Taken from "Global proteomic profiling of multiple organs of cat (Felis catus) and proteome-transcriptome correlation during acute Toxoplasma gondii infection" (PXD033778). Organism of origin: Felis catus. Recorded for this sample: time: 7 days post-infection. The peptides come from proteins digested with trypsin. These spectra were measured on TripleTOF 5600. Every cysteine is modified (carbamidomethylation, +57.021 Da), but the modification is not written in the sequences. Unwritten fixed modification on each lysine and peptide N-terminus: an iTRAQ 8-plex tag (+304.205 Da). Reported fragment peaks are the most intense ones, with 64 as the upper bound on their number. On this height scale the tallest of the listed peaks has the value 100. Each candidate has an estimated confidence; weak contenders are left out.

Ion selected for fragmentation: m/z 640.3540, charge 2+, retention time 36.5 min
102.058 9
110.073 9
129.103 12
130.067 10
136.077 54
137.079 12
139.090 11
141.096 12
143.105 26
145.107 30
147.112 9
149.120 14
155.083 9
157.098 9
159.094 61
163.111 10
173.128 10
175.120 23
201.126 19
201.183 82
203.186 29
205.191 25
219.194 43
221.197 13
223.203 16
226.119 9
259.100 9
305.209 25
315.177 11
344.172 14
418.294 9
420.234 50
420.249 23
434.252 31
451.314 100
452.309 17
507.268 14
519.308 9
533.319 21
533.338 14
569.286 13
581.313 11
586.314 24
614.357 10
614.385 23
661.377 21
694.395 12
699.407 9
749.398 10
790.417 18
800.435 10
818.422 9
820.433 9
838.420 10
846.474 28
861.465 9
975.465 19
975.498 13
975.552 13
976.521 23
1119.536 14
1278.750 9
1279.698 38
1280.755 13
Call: EFLPGAWR
Est. probability: 95%
Modifications: only the fixed ones; Chemical formula: C54[13C]7H90N15[15N]O14; Monoisotopic mass: 1278.7028 Da; Explained intensity: 18%; Species: Felis catus
What each peak is: 175.12 (y1), 586.31 (y5), 699.41 (y6), 846.47 (y7), 434.25 (b1), 581.31 (b2), 694.40 (b3), 344.17 (y2-17), 569.29 (y5-17), 159.09 (immonium W)